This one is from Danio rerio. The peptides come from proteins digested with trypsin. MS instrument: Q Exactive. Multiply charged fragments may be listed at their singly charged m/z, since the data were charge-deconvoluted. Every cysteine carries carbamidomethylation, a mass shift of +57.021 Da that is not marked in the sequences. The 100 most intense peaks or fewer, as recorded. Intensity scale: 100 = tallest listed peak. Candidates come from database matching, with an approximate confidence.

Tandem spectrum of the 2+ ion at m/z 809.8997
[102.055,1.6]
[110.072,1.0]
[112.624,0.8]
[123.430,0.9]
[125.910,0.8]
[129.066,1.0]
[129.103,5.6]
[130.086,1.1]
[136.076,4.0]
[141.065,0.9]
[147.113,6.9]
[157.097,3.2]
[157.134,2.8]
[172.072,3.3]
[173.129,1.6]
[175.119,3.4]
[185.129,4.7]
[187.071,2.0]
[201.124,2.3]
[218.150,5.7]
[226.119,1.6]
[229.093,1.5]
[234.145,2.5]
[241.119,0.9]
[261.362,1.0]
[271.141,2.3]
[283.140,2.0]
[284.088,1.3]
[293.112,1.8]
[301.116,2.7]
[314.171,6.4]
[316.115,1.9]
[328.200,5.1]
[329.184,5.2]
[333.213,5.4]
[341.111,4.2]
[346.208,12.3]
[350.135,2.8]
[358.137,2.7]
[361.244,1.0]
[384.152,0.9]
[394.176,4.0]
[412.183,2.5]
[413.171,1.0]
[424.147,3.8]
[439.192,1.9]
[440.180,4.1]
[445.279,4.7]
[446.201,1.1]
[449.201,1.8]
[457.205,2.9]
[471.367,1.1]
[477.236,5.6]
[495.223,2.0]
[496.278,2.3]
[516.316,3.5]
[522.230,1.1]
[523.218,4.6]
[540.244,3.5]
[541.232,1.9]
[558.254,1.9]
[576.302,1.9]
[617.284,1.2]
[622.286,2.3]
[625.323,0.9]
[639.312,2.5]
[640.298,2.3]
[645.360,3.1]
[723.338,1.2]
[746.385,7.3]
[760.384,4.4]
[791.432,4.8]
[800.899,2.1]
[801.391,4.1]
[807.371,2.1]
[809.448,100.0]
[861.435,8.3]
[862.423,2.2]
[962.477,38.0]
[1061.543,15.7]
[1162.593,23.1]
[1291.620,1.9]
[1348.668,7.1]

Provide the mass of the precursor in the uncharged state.
1617.785 Da, the result of (m/z minus 1.00728) times 2.

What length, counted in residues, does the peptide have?
16 residues long.

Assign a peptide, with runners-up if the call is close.
#1 VGNGETVTTDEAVQAK, 99%

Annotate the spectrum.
{"147.113": "y(1) +K", "218.150": "y(2) +A", "346.208": "y(3) +Q", "445.279": "y(4) +V", "516.316": "y(5) +A", "645.360": "y(6) +E", "760.384": "y(7) +D", "861.435": "y(8) +T", "962.477": "y(9) +T", "1061.543": "y(10) +V", "1162.593": "y(11) +T", "1291.620": "y(12) +E", "1348.668": "y(13) +G", "157.097": "b(2) +VG", "271.141": "b(3) +N", "457.205": "b(5) +GE", "558.254": "b(6) +T", "130.086": "y(1)-NH3", "201.124": "y(2)-NH3", "328.200": "y(3)-H2O", "329.184": "y(3)-NH3", "723.338": "y(14)-NH3++", "439.192": "b(5)-H2O", "440.180": "b(5)-NH3", "540.244": "b(6)-H2O", "541.232": "b(6)-NH3", "639.312": "b(7)-H2O", "640.298": "b(7)-NH3", "129.103": "a(2)", "800.899": "prec-H2O++", "801.391": "prec-NH3++", "172.072": "internal GN", "187.071": "internal GE", "229.093": "internal GNG", "301.116": "internal NGE", "316.115": "internal DEA", "358.137": "internal GNGE", "102.055": "immonium E"}

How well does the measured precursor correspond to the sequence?
Using the theoretical m/z of 809.8996, one obtains an error of +0.2 ppm.

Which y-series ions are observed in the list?
y1, y2, y3, y4, y5, y6, y7, y8, y9, y10, y11, y12 and y13.

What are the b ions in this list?
b2, b3, b5 and b6.